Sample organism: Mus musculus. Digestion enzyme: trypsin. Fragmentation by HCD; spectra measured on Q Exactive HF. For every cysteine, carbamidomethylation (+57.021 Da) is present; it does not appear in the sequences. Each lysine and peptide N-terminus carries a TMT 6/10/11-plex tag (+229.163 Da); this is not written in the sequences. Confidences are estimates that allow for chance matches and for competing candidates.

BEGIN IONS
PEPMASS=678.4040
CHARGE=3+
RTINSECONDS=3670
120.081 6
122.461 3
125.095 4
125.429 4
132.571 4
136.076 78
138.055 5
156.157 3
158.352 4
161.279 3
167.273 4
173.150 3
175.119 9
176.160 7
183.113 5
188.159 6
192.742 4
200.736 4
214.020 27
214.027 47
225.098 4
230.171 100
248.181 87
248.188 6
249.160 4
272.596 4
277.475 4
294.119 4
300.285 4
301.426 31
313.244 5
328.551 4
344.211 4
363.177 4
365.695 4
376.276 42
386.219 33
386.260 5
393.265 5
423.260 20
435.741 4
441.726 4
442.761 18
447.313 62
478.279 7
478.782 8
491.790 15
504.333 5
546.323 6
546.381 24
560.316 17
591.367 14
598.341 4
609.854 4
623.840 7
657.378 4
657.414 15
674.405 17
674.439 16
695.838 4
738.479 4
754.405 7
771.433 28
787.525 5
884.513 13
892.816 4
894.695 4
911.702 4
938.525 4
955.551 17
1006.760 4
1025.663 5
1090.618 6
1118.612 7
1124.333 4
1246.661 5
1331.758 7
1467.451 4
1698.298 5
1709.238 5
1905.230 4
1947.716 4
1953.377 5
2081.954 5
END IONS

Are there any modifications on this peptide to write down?
No, nothing to report.

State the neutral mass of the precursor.
Take the m/z, subtract 1.00728, multiply what remains by 3, and you get 2032.190 Da.

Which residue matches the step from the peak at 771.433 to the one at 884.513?
Here the gap is 113.080, a match for leucine or isoleucine (L/I) with its residue mass of 113.084.

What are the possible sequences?
  RAQADLAYQLQVAK 99%

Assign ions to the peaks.
mz,ion
136.08,imm Y
230.17,whole tag
376.28,y1
386.22,b5²⁺
442.76,b6²⁺
447.31,y2
478.28,b7²⁺
478.78,b7²⁺ iso1
546.38,y3
623.84,b9²⁺
657.41,y4-NH3
674.44,y4
754.41,b5-NH3
771.43,b5
787.53,y5
884.51,b6
938.53,b7-NH3
955.55,b7
1090.62,a8
1118.61,b8

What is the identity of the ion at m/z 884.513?
That peak, m/z 884.513, is b6: the first 6 residues (RAQADL), charge 1+.